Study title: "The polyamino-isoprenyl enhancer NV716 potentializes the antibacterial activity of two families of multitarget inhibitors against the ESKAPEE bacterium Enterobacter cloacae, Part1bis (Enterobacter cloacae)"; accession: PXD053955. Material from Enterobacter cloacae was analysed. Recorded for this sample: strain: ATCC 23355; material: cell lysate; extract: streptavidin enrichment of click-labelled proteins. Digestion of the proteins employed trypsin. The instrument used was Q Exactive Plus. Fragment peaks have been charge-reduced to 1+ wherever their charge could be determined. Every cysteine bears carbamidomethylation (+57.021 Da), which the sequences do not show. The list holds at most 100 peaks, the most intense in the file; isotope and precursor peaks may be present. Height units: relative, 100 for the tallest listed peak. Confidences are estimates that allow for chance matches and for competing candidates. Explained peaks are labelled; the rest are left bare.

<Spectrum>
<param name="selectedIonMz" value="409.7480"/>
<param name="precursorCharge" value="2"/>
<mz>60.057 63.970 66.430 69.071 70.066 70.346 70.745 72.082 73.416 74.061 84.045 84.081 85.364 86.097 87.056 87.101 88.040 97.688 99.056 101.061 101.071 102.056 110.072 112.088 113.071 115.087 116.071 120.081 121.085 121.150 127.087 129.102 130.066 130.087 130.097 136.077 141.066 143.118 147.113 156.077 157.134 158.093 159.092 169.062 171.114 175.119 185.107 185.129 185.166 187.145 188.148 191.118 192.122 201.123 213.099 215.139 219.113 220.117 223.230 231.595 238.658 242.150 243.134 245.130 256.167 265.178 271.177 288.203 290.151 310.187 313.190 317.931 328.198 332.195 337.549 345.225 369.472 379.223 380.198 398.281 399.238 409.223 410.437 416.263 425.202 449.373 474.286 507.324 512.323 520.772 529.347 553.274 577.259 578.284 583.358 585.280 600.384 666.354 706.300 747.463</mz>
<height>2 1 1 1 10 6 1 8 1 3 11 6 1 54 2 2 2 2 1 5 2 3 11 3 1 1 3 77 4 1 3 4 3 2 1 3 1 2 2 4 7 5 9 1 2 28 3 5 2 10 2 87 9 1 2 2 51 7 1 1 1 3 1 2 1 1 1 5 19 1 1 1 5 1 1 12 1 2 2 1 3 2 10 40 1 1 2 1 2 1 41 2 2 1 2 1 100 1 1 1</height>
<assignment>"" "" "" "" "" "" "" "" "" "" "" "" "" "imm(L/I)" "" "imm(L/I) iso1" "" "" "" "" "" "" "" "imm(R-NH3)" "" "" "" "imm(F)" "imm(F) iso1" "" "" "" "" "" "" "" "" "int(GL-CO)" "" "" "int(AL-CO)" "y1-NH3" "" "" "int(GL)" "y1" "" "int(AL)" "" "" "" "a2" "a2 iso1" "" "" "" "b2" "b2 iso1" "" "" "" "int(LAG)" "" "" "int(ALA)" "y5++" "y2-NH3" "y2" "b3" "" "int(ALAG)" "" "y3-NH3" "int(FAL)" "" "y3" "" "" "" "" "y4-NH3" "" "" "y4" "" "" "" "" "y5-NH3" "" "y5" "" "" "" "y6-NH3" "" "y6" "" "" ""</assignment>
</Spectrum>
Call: AFALAGLR
Certainty: 99%
PTMs: none
Theoretical neutral mass: 817.4810 Da
Bonds covered: 6 of 7
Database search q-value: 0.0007
Neutral mass: 817.481 Da